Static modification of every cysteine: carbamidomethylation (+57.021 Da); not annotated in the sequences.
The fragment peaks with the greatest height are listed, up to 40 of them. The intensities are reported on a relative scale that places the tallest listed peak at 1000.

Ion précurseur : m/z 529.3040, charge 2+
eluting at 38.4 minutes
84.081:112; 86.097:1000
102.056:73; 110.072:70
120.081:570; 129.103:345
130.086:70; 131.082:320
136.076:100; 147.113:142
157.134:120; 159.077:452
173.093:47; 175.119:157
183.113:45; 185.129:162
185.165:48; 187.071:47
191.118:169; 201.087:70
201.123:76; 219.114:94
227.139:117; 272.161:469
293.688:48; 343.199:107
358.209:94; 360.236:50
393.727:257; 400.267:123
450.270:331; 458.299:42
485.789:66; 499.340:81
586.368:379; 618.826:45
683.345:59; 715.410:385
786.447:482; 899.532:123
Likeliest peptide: SALAESVKPR (prob. 0.99)
Modified residues: none; Molecular formula: C45H80N14O15; Mass error: +0.7 ppm; Cleavages seen: 8 of 9; Source protein: Chalcone Isomerase (CHI, D7FP06); Location: 134-143; Specificity: one end was not made by the enzyme; Residues the ladder does not order: K8-P9
Peak annotations: 86.097 -> imm. L/I | 272.161 -> b3 | 159.077 -> b2 | 715.410 -> y6 | 586.368 -> y5 | 450.270 -> y8²⁺ | 131.082 -> a2 | 185.129 -> int. AL | 175.119 -> y1 | 400.267 -> y3 | 899.532 -> y8 | 157.134 -> int. AL-CO | 84.081 -> imm. K-NH3 | 343.199 -> b4 | 358.209 -> y6²⁺ | 499.340 -> y4 | 102.056 -> imm. E | 201.087 -> int. AE | 485.789 -> y9²⁺ | 293.688 -> y5²⁺ | 173.093 -> int. AE-CO

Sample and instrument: The sample analysed here came from Ectocarpus siliculosus. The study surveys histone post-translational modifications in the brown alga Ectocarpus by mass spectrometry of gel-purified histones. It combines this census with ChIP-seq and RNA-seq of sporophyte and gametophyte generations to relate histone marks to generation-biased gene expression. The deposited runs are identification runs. Recorded for this sample: strain: Ec32; material: histones from isolated nuclei; extract: acid-extracted histones, SDS-PAGE gel band, protease digest. The peptides result from digestion with trypsin. The instrument was Q Exactive HF-X, and the fragmentation method was HCD.